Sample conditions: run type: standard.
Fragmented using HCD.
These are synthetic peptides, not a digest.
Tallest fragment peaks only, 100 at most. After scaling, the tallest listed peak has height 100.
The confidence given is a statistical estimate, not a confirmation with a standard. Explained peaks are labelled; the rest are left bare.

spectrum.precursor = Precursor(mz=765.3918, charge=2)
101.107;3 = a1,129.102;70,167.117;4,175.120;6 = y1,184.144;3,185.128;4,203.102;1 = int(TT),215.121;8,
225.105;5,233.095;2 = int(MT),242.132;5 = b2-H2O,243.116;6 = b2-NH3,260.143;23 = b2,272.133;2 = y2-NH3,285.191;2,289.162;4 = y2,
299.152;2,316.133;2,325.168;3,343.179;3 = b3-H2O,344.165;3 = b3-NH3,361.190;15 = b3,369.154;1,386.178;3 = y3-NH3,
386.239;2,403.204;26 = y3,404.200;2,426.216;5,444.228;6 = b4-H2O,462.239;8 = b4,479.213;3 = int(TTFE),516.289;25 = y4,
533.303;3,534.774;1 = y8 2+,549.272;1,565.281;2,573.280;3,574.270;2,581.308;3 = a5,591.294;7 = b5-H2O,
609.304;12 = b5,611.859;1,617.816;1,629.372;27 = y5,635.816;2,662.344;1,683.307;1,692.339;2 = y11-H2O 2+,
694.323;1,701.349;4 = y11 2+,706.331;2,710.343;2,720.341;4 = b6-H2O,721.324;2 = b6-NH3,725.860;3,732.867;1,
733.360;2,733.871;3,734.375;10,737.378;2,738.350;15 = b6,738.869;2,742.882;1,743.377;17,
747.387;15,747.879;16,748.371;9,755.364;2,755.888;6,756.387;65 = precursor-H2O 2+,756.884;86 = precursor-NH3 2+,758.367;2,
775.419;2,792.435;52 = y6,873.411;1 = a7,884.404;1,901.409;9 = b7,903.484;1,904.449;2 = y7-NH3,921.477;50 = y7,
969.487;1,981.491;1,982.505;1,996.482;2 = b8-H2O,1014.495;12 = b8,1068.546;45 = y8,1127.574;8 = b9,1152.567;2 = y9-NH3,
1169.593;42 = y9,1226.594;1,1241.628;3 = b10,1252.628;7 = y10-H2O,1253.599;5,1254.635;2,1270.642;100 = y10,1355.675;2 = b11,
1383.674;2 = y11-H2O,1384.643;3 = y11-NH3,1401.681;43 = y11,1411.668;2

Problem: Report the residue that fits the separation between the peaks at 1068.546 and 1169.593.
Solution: The observed gap, 101.047, agrees with the residue mass of threonine (T), 101.048.

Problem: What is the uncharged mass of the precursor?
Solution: The calculation (m/z − 1.00728) × 2 returns 1528.769 Da.

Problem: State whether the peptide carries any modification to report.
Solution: Nope.

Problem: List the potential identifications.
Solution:
  KMTTFEYLINNR | 0.99

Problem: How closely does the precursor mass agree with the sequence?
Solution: Against the calculated m/z of 765.3927, the error is -1.1 ppm.

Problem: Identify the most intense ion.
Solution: The annotation at m/z 1270.642 is y10, which stands for the last 10 residues (TTFEYLINNR), charge 1+.

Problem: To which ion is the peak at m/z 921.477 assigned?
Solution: Ion: y7. m/z: 921.477. Corresponds to the last 7 residues (EYLINNR), charge 1+.